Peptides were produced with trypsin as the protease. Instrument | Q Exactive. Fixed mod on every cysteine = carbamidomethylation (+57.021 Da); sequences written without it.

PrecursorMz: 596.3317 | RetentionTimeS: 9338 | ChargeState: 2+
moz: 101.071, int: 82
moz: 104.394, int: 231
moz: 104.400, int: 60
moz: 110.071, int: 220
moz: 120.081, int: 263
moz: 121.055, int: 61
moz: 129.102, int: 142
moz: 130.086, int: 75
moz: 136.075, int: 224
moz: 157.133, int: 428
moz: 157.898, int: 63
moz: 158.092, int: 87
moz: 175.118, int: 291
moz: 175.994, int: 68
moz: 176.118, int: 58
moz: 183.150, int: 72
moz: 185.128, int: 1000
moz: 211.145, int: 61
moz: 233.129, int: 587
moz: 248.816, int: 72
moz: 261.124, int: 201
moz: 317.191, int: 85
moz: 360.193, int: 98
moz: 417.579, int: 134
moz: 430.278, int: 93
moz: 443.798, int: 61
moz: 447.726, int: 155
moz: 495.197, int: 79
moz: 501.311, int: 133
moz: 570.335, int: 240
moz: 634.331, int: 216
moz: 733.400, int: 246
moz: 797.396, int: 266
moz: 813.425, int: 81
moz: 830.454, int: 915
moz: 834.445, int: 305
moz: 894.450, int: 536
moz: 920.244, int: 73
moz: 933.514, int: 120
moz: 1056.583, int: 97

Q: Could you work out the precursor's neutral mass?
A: Multiplying (m/z − 1.00728) by 2 gives a neutral mass of 1190.649 Da.

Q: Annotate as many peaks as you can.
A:
y1 +R: 175.12
y3 +AA: 317.19
y4 +L: 430.28
y6 +GM(ox): 634.33
y7 +Y: 797.40
y8 +P: 894.45
y8²⁺: 447.73
b2 +IA: 185.13
y1-NH3: 158.09
y6-CH4SO: 570.34
y7-CH4SO: 733.40
y8-CH4SO: 830.45
a2: 157.13
IP-CO internal: 183.15
IP internal: 211.15
PY-CO internal: 233.13
PY internal: 261.12
immonium Y: 136.08

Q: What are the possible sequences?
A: {"IAIPYGM(ox)LAAR": 0.99}

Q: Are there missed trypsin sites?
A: No.

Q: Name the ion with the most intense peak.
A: For m/z 185.128, the assignment is b2: the first 2 residues (IA), charge 1+.

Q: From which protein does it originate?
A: Nitrite/sulfite reductase, 4Fe-4S iron-sulfur cluster-binding domain protein (L490_0144, A0ABR4RL92), residues 56 to 66.

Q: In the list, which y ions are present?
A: y1, y3, y4, y6, y7 and y8.